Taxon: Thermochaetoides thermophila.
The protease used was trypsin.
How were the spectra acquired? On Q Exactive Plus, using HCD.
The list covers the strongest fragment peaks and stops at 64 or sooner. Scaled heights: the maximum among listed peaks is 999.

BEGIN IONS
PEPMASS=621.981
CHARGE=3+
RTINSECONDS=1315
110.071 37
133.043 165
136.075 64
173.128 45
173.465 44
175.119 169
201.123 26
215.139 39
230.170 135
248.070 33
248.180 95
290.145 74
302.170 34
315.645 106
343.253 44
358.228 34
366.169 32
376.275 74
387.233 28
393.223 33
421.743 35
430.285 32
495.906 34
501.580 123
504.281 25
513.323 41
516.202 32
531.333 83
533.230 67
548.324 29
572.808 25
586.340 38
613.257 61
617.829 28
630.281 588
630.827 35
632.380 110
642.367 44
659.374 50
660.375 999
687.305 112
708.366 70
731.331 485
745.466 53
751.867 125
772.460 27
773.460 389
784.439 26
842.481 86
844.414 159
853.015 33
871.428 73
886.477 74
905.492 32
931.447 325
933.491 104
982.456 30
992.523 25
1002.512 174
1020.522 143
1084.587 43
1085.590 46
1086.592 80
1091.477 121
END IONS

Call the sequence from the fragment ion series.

Precursor at m/z 621.981 and 3+, hence neutral mass 1862.921 Da.

The y ladder begins at 19.018 (water plus a proton) and is read from the C-terminus:
y1 175.119: +156.101 = R
y2 290.145: +115.026 = D
y4 533.230: +243.085 = a gap that may be D + Q, or E + N, or G + W (this step gives no order)
y5 630.281: +97.051 = P
y6 731.331: +101.050 = T
y7 844.414: +113.083 = L/I
y8 931.447: +87.033 = S
y9 1091.477: +160.030 = C(+57.02)
From the last y ion to the intact peptide (MH+): 772.45 = unidentified residues

Series: b; read from: N-terminus; start: a proton (1.007):
b1 343.253: +342.246 = L/I with the terminal +229.16
b2 430.285: +87.032 = S
b3 531.333: +101.048 = T
b4 660.375: +129.042 = E
b5 773.460: +113.085 = L/I
b6 933.491: +160.031 = C(+57.02)
b7 1020.522: +87.031 = S

Result: (+229.16)-LSTELC(+57.02)SLTP{243.085}DR, incomplete where a mass is shown. L is written for L/I.

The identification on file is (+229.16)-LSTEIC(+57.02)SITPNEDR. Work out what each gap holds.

NE weighs 243.086, for the gap of 243.085.
Its calculated mass is 1862.925 Da, and the precursor gives 1862.921.

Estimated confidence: 99%
Peaks accounted for: 175.119 = y1, 290.145 = y2, 533.230 = y4, 630.281 = y5, 315.645 = y5^2+, 731.331 = y6, 366.169 = y6^2+, 844.414 = y7, 931.447 = y8, 1091.477 = y9, 343.253 = b1, 430.285 = b2, 531.333 = b3, 660.375 = b4, 773.460 = b5, 933.491 = b6, 1020.522 = b7, 516.202 = y4-NH3, 613.257 = y5-NH3, 513.323 = b3-H2O, 642.367 = b4-H2O, 1002.512 = b7-H2O, 632.380 = a4, 745.466 = a5, 905.492 = a6, 992.523 = a7, 173.128 = internal-SI-CO, 201.123 = internal-SI, 215.139 = internal-IT, 248.070 = internal-C(+57.02)S, 302.170 = internal-SIT, 133.043 = imm(C(cam)), 230.170 = tag ion